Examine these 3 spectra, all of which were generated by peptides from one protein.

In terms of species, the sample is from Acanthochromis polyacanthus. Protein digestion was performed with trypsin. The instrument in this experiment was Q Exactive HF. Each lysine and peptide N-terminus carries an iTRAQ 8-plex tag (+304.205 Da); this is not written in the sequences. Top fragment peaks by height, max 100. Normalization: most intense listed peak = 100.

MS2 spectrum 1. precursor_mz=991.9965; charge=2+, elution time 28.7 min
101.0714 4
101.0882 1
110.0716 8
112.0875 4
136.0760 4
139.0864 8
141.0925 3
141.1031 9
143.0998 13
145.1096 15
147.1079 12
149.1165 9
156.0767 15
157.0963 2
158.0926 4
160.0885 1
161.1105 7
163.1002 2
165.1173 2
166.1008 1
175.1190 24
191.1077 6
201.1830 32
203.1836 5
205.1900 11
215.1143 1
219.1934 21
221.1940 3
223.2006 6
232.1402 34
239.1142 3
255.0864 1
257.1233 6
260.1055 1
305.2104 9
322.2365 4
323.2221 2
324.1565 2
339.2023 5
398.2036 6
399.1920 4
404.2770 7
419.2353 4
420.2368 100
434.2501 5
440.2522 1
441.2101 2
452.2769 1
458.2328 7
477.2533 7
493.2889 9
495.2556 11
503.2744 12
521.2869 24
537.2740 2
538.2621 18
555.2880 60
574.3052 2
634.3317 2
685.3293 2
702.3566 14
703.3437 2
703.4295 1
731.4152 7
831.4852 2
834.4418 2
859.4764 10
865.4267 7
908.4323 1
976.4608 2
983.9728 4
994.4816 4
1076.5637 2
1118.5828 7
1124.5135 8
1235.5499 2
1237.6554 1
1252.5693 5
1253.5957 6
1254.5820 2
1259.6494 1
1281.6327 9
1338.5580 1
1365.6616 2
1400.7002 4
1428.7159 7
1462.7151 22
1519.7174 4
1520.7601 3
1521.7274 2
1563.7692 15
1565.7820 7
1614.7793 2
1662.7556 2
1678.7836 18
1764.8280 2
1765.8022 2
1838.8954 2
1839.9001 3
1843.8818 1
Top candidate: DTPLQMQYFPPEGR
Confidence: 0.99
Peak labels: [(101.0714, "imm Q"), (112.0875, "imm R-NH3"), (136.0760, "imm Y"), (158.0926, "y1-NH3"), (175.1190, "y1"), (215.1143, "y2-NH3"), (232.1402, "y2"), (260.1055, "int(QM)"), (305.2104, "tag ion"), (324.1565, "int(PPE)"), (339.2023, "int(PLQ)"), (420.2368, "b1"), (440.2522, "int(TPLQ)"), (441.2101, "y4-NH3"), (458.2328, "y4"), (493.2889, "a2"), (503.2744, "b2-H2O"), (521.2869, "b2"), (537.2740, "y5-H2O"), (538.2621, "y5-NH3"), (555.2880, "y5"), (685.3293, "y6-NH3"), (702.3566, "y6"), (703.4295, "a4"), (731.4152, "b4"), (831.4852, "a5"), (859.4764, "b5"), (865.4267, "y7"), (976.4608, "y8-NH3"), (1118.5828, "b7"), (1124.5135, "y9"), (1235.5499, "y10-NH3"), (1252.5693, "y10"), (1281.6327, "b8"), (1365.6616, "y11"), (1428.7159, "b9"), (1462.7151, "y12"), (1563.7692, "y13")]

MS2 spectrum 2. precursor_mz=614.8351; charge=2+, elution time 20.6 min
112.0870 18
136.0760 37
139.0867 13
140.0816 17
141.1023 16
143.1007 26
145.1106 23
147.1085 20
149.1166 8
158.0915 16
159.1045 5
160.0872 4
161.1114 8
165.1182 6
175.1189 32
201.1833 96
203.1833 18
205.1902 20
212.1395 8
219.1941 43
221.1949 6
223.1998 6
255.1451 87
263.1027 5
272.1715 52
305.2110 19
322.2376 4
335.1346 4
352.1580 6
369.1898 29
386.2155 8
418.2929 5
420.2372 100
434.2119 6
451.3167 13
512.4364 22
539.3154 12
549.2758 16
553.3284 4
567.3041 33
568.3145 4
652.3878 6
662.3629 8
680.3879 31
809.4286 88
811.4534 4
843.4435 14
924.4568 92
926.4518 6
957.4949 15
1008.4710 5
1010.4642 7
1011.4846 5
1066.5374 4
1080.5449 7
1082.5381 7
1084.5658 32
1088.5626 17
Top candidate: DFIYNPR
Confidence: 0.99
Peak labels: [(112.0870, "imm R-NH3"), (136.0760, "imm Y"), (158.0915, "y1-NH3"), (175.1189, "y1"), (255.1451, "y2-NH3"), (272.1715, "y2"), (305.2110, "tag ion"), (369.1898, "y3-NH3"), (386.2155, "y3"), (420.2372, "b1"), (539.3154, "a2"), (549.2758, "y4"), (567.3041, "b2"), (652.3878, "a3"), (662.3629, "y5"), (680.3879, "b3"), (809.4286, "y6"), (843.4435, "b4"), (957.4949, "b5")]

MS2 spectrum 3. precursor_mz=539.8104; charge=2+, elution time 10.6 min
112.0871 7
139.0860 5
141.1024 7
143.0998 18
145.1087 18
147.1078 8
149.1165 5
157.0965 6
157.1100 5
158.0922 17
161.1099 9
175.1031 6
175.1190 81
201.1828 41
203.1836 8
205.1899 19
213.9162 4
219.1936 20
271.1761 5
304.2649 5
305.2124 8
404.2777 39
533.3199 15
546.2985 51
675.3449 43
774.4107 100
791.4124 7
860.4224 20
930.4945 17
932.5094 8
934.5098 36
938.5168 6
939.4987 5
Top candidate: VEGSNLR
Confidence: 0.95
Peak labels: [(112.0871, "imm R-NH3"), (158.0922, "y1-NH3"), (175.1190, "y1"), (271.1761, "y2-NH3"), (305.2124, "tag ion"), (404.2777, "b1"), (533.3199, "b2"), (546.2985, "y5"), (675.3449, "y6"), (791.4124, "b5")]

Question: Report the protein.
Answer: Sodium/potassium-transporting ATPase subunit beta (A0A3Q1EAW8).

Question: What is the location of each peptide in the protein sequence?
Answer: DFIYNPR (109-115), DTPLQMQYFPPEGR (285-298), VEGSNLR (341-347).

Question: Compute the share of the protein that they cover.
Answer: 28 of its 367 residues (8%).